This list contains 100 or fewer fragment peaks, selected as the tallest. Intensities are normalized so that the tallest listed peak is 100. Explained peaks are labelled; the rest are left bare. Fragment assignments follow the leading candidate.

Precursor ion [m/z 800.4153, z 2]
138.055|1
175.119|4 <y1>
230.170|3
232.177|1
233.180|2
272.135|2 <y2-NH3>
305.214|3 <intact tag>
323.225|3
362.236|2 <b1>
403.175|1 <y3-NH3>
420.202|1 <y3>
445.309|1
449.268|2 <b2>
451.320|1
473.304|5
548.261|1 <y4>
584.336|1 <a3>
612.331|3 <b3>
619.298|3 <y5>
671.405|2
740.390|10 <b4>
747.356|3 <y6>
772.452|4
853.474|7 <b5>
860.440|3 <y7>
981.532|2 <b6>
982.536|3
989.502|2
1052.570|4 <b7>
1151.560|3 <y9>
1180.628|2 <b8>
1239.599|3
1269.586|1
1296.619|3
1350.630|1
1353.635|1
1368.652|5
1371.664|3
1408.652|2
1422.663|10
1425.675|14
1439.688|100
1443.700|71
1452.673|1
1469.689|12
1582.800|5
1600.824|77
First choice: (tmtpro)-GSYQLQAQMNR
P(correct): 0.90
Next best: none in contention
Chemical formula: C61[13C]7H111N19[15N]2O21S | Monoisotopic mass: 1598.8160 Da | Precursor error: +0.1 ppm | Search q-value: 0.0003 | Neutral mass: 1598.816 Da

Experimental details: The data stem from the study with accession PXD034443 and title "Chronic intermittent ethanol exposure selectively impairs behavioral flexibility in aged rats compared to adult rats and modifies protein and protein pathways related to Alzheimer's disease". Sample organism: Rattus norvegicus. Sample conditions: material: hippocampus; time: aged (70 weeks old at start); tmt mix: ethanol gavage and water gavage rats; fraction: 2. Protein digestion was performed with trypsin. What were the spectra measured on? Q Exactive HF.